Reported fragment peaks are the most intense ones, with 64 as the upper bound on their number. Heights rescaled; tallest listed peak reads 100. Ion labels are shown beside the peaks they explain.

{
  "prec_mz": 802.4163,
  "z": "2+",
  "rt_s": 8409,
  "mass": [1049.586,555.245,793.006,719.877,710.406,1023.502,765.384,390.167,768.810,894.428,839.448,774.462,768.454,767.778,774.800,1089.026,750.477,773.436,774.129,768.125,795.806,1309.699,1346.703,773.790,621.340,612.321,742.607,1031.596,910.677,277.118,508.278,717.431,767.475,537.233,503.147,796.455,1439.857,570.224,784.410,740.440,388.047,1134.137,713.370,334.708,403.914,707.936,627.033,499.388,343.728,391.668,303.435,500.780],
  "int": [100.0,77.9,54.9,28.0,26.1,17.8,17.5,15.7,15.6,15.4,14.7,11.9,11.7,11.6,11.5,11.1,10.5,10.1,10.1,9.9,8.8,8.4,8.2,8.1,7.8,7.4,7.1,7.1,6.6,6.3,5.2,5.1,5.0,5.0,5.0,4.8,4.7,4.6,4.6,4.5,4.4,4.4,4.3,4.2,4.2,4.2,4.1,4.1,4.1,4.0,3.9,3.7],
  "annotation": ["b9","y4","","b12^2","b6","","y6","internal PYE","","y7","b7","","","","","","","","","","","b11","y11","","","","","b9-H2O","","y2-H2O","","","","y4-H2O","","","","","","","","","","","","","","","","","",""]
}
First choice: KEPELLEPIPYEF
Certainty: 99%
Modifications: none | Calculated monoisotopic mass: 1602.8181 Da | Precursor mass error: -0.0 ppm | Share of listed intensity explained: 50% | Bonds covered: 6 of 12 | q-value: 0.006 | Source protein: Large ribosomal subunit protein eL21 (RPL21, P46778) | Order not fixed by the main ion series: K1-E2, P3-L6, P8-I9, P10-Y11

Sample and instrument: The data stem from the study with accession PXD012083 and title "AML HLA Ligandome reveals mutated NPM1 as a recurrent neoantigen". Origin (species): Homo sapiens. Peptides analyzed as is, no protease digest. Precursors were fragmented using CID.